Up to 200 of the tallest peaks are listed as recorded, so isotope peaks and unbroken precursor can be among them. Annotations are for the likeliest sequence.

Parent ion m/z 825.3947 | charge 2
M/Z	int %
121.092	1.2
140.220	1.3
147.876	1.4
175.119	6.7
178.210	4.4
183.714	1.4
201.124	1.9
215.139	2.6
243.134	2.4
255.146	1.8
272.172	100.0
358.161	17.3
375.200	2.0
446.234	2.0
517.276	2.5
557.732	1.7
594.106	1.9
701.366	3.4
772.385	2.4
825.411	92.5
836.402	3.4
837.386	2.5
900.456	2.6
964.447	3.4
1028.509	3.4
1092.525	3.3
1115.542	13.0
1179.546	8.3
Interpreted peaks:
- y1, 175.119
- a2, 215.139
- b2, 243.134
- b3, 358.161
- y3, 375.200
- y4, 446.234
- y5, 517.276
- y8, 836.402
- y9-CH4SO, 900.456
- y9, 964.447
- y10-CH4SO, 1028.509
- y10, 1092.525
- y11-CH4SO, 1115.542
- y11, 1179.546
Proposed sequence: IEDLSQQATM[Oxidation]AAAER
ID confidence: very strong
Next best: none close
Modified residues: oxidation on M10; Chemical formula: C66H112N20O27S; Explained intensity: 25%; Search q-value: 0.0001; Residues the ladder does not order: I1-E2, A8-M10, A13-E14

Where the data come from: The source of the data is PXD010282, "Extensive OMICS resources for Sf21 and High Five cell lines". The study's record names Spodoptera frugiperda and Trichoplusia ni. Recorded for this sample: strain: High Five; material: cells; extract: tryptic peptides, high pH reversed-phase prefractionated; method: MaxQuant Andromeda peak list, HCD FTMS. Enzymatic digestion was performed using trypsin. The software merged each recognised isotope cluster into one peak at charge 1.